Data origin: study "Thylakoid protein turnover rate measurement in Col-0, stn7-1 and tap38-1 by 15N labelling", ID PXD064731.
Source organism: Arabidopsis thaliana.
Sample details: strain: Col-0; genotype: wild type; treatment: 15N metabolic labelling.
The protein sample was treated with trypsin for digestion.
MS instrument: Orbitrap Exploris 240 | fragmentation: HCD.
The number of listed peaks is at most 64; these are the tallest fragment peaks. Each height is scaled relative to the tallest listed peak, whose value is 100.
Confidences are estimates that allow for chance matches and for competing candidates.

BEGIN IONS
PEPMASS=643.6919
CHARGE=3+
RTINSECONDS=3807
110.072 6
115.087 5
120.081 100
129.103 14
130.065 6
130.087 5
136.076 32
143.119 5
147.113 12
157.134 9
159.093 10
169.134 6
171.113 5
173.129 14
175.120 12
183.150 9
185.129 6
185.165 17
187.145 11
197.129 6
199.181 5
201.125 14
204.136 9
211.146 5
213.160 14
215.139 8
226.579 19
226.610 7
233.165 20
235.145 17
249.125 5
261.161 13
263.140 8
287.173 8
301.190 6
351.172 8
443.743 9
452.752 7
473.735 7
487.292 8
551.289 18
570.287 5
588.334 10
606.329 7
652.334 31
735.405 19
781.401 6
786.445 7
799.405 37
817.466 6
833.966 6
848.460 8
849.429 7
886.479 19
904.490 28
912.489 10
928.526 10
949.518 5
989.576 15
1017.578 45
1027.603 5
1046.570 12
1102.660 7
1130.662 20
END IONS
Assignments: 147.113 y1, 204.136 y2, 351.172 y3, 551.289 y5, 652.334 y6, 799.405 y7, 912.489 y8, 833.966 y15++, 263.140 b2, 817.466 b7, 904.490 b8, 452.752 b8++, 1017.578 b9, 1130.662 b10, 129.103 y1-H2O, 130.087 y1-NH3, 287.173 y3-CH4SO, 487.292 y5-CH4SO, 588.334 y6-CH4SO, 735.405 y7-CH4SO, 781.401 y7-H2O, 886.479 b8-H2O, 443.743 b8-H2O++, 235.145 a2, 989.576 a9, 1102.660 a10, 173.129 internal VT-CO, 201.125 internal VT, 233.165 internal LF-CO, 249.125 internal FT, 261.161 internal LF, 120.081 immonium F, 136.076 immonium Y
Potential peptides:
- YVTRPSLSLLFTSLM[Oxidation]GK (secure, 99%)
Modifications: oxidation on M15
Molecular formula: C88H145N21O25S
Theoretical neutral mass: 1928.0441 Da
Precursor neutral mass: 1928.054 Da